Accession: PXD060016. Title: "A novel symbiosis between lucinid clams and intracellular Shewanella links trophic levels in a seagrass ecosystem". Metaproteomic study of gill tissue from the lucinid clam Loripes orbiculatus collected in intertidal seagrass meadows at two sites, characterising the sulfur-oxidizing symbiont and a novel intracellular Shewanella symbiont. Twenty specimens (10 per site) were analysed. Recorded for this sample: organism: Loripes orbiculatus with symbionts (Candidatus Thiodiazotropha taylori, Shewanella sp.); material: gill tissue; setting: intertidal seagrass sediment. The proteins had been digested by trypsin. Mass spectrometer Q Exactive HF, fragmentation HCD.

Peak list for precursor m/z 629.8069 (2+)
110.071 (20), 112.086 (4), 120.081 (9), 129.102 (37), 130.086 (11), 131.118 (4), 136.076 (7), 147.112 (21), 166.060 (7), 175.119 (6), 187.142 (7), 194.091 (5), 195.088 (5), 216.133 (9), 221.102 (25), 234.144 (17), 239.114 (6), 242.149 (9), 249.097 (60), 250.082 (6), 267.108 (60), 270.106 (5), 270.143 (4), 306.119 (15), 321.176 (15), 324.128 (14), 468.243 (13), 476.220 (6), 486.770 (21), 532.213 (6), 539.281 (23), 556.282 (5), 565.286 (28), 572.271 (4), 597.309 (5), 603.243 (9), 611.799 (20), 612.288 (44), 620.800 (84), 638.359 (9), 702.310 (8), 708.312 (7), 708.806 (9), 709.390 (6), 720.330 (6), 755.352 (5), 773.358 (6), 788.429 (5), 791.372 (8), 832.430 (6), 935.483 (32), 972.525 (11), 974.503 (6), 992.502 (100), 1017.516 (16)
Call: EHGPEAVAFSSK (prob. 0.99)
Monoisotopic mass: 1257.5990 Da | Precursor error: +0.2 ppm | Explained intensity: 73% | Cleavages seen: 10 of 11 | Precursor neutral mass: 1257.599 Da | Residues whose order the peaks leave open: P4-E5
Marked peaks:
147.112 → y1+
234.144 → y2+
321.176 → y3+
468.243 → y4+
539.281 → y5+
638.359 → y6+
709.390 → y7+
935.483 → y9+
992.502 → y10+
565.286 → y11++
267.108 → b2+
324.128 → b3+
720.330 → b7+
791.372 → b8+
129.102 → y1-H2O+
130.086 → y1-NH3+
216.133 → y2-H2O+
974.503 → y10-H2O+
556.282 → y11-H2O++
249.097 → b2-H2O+
306.119 → b3-H2O+
532.213 → b5-H2O+
603.243 → b6-H2O+
702.310 → b7-H2O+
773.358 → b8-H2O+
239.114 → a2+
620.800 → parent-H2O++
195.088 → internal HG
242.149 → internal AVA
110.071 → immonium H
120.081 → immonium F